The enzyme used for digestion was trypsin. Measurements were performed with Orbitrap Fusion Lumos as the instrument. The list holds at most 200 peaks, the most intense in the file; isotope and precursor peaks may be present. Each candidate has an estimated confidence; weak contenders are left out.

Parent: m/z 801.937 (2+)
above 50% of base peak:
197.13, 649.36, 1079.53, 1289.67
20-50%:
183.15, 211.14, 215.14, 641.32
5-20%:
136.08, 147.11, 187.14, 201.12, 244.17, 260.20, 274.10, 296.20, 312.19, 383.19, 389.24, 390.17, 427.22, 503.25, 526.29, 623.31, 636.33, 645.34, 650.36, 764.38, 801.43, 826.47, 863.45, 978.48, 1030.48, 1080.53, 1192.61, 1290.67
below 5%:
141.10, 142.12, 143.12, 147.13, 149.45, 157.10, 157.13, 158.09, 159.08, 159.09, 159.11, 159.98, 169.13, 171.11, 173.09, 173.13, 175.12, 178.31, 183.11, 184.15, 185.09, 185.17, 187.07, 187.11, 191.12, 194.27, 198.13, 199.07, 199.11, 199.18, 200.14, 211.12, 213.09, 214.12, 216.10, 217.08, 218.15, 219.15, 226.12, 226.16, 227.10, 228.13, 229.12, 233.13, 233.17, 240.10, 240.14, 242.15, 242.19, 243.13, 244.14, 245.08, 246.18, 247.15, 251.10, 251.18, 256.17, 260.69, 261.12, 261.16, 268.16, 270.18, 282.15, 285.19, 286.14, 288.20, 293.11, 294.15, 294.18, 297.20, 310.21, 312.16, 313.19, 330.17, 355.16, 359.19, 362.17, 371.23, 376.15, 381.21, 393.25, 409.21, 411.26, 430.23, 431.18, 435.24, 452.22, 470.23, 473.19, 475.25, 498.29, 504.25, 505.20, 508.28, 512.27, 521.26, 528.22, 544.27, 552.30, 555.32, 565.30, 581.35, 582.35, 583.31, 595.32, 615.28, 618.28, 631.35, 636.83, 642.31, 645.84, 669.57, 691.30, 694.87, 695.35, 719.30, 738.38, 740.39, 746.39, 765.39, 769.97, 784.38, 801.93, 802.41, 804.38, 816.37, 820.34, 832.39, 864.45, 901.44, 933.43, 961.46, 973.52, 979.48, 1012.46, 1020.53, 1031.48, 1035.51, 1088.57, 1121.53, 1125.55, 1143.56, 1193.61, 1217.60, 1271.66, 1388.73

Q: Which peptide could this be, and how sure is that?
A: ITVPLTDVDPYELK
Reliability: 99%

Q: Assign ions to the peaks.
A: 147.11 y1; 260.20 y2; 389.24 y3; 552.30 y4; 649.36 y5; 764.38 y6; 863.45 y7; 978.48 y8; 1079.53 y9; 1192.61 y10; 1289.67 y11; 645.34 y11^2+; 1388.73 y12; 694.87 y12^2+; 215.14 b2; 411.26 b4; 242.19 y2-H2O; 371.23 y3-H2O; 631.35 y5-H2O; 961.46 y8-NH3; 1271.66 y11-H2O; 636.33 y11-H2O^2+; 197.13 b2-H2O; 296.20 b3-H2O; 393.25 b4-H2O; 187.14 a2; 173.13 internal TV-CO; 183.11 internal TV-H2O; 183.15 internal PL-CO; 185.09 internal DP-CO; 199.07 internal TD-H2O; 201.12 internal TV; 211.14 internal PL; 213.09 internal DP; 217.08 internal TD; 233.13 internal PY-CO; 243.13 internal EL; 261.12 internal PY; 293.11 internal YE; 294.18 internal PLT-H2O; 310.21 internal VPL; 312.16 internal VDP; 312.19 internal PLT; 330.17 internal LTD; 376.15 internal DPY; 390.17 internal PYE; 427.22 internal PLTD; 431.18 internal TDVD; 503.25 internal PYEL; 505.20 internal DPYE; 526.29 internal PLTDV; 641.32 internal PLTDVD; 136.08 Y immonium; 184.15 internal PL-CO M+1; 198.13 b2-H2O M+1; 297.20 b3-H2O M+1; 636.83 y11-H2O^2+ M+1; 645.84 y11^2+ M+1; 650.36 y5 M+1; 765.39 y6 M+1; 864.45 y7 M+1; 979.48 y8 M+1; 1080.53 y9 M+1; 1193.61 y10 M+1; 1290.67 y11 M+1

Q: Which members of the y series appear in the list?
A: y1, y2, y3, y4, y5, y6, y7, y8, y9, y10, y11 and y12.

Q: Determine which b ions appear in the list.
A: b2 and b4.

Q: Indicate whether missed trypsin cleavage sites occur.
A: No site was missed.